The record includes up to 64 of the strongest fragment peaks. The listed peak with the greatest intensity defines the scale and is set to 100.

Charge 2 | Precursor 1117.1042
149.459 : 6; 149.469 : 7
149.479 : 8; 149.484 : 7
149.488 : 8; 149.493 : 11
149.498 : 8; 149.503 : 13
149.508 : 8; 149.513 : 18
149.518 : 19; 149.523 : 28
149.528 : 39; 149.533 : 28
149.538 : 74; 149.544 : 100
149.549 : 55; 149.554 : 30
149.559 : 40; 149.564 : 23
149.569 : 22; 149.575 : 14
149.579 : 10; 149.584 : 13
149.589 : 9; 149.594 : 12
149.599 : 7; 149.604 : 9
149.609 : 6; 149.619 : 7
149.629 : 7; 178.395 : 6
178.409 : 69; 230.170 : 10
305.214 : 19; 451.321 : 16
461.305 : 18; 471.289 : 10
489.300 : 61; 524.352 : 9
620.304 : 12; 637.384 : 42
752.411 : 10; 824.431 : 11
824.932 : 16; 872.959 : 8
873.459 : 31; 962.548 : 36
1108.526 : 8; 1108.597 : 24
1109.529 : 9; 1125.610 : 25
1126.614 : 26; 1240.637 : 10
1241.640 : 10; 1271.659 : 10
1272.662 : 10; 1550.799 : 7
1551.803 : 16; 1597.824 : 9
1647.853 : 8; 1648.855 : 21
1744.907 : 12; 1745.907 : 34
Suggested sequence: [+304.2071]-PSPPPNVDYPLDGEK[+304.2071] [99%]
Molecular formula: C89[13C]14H159N19[15N]4O31
Calculated mass: 2232.1923 Da
Precursor error: +0.7 ppm
Backbone bonds with an ion: 9 of 14
Species: Homo sapiens
Precursor neutral mass: 2232.194 Da
Fragment assignments: 305.214 = intact tag; 451.321 = y1; 461.305 = a2; 471.289 = b2-H2O; 489.300 = b2; 620.304 = internal PPPNVD; 637.384 = y3; 752.411 = y4; 824.431 = y12++; 824.932 = y12++ M+1; 872.959 = y13++; 962.548 = y6; 1108.597 = b8; 1125.610 = y7; 1126.614 = y7 M+1; 1240.637 = y8; 1241.640 = y8 M+1; 1271.659 = b9; 1272.662 = b9 M+1; 1550.799 = y11; 1647.853 = y12; 1744.907 = y13

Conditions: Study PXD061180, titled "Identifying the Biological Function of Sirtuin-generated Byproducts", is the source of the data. Biological source: Homo sapiens. Sample details: strain: HCT116; material: cell lysate; extract: soluble fraction after 48-58 °C heat gradient; multiplexed treatments: water control, O-acetyl-ADP-ribose, ADP-ribose, nicotinamide, NAD, AMP (1 mM each). Proteins were proteolysed with trypsin. Acquisition details: instrument Orbitrap Fusion Lumos, fragmentation HCD.